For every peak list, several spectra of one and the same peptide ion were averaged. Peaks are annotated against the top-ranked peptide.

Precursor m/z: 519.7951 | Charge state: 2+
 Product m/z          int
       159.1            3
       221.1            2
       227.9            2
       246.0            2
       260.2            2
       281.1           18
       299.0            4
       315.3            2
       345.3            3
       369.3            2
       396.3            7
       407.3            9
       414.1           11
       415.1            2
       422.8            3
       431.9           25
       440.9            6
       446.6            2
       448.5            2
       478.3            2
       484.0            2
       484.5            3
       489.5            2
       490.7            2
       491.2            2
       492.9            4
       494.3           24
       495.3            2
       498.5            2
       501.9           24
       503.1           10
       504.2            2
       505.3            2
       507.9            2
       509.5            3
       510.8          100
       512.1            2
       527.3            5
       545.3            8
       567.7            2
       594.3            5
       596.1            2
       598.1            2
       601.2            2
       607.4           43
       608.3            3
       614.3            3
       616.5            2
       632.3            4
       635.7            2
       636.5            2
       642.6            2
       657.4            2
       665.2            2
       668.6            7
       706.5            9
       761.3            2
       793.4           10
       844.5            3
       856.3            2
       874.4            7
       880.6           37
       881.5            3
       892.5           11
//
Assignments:
407.3,y3
494.3,y4
607.4,y5
706.5,y6
793.4,y7
880.6,y8
440.9,y8^2+
159.1,b2
545.3,b6
632.3,b7
892.5,b9
431.9,y8-18^2+
414.1,b5-18
527.3,b6-18
614.3,b7-18
874.4,b9-18
510.8,precursor-18^2+
415.1,b5-18 13C
495.3,y4 13C
608.3,y5 13C
881.5,y8 13C
Sequences that fit: {"SASSVLSFIK": "99%"}
Formula: C47H79N11O15 | Bonds covered: 7 of 9 | Protein: Coatomer subunit beta (sec26, Q9UUF7) | Residues: 408-417

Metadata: The sample was taken from Schizosaccharomyces pombe. Fragmentation technique: CID. The fragment scans are low resolution (about ±0.5 m/z).